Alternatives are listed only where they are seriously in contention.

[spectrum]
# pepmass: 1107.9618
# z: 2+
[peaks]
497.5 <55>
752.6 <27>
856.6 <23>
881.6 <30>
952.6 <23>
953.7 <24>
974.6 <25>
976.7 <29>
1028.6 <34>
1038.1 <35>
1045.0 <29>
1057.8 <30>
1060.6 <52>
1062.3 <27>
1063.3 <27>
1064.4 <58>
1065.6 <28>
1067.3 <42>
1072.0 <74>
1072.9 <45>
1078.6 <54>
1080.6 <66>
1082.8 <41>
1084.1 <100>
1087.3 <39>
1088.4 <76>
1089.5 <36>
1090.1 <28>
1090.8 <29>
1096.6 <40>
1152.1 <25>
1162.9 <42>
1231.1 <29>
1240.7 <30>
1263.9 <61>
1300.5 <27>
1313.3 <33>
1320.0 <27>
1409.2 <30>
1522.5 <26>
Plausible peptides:
#1 [Gln->pyro-Glu]-QQQQQQEAYDEDDEPAGPR [strong]
Molecular formula: C90H131N27O39; Calculated monoisotopic mass: 2213.9097 Da; Explained intensity: 14%; Backbone bonds with an ion: 5 of 18; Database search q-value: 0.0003; From protein: DnaJ-like protein (SELMODRAFT_149573, D8RCY9); Residues the ladder does not order: Q1-Q6, Y9-E11, D12-E14, P15-R19
Fragment assignments:
497.5 → y5
752.6 → b6
856.6 → y8
881.6 → b7
952.6 → b8
1263.9 → y11

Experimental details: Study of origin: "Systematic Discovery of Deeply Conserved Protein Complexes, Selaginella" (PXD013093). Biological source: Selaginella moellendorffii. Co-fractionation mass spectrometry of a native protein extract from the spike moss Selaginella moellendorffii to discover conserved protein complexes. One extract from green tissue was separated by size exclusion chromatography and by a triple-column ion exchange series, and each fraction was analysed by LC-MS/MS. Conditions of this sample: run type: fraction series; material: green tissue; extract: native protein extract, size exclusion chromatography; fraction: SEC fraction 04. The protease used was trypsin. Spectra were acquired on Orbitrap Fusion Lumos. Fragment masses are of low resolution, good to about 0.5 m/z.